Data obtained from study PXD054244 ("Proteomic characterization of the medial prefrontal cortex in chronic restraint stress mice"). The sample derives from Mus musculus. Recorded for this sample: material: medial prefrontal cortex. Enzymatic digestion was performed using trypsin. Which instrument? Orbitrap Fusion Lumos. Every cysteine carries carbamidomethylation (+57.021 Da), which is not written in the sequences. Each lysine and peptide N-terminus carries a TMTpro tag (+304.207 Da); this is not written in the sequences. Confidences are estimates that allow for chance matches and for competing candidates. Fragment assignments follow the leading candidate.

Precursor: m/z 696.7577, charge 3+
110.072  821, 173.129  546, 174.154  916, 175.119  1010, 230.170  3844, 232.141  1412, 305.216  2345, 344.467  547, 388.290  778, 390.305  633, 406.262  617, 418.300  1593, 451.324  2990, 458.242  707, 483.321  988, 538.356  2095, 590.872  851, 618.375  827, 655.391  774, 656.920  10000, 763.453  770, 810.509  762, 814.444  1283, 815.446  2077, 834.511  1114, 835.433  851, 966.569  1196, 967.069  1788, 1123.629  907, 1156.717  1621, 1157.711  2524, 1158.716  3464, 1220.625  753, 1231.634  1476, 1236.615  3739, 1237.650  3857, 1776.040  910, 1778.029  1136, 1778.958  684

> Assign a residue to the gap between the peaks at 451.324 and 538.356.
A difference of 87.032 is observed; it matches serine (S), residue mass 87.032.

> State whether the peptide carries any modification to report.
None.

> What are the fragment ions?
  451.324 y1 +K
  538.356 y2 +S
  1123.629 y7
  418.300 b1 +L
  483.321 b3++ +KD
  590.872 b5++ +SQ
  655.391 b6++ +E
  390.305 a1
  305.216 whole tag

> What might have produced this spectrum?
LKDSQEQLSK (99%)

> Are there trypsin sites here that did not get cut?
It contains 1, located after K2.

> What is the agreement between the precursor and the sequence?
We calculate m/z 696.7542, so the error is +5.0 ppm.

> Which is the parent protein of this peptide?
Rho-associated protein kinase 2 (Rock2, P70336), residues 996 to 1005.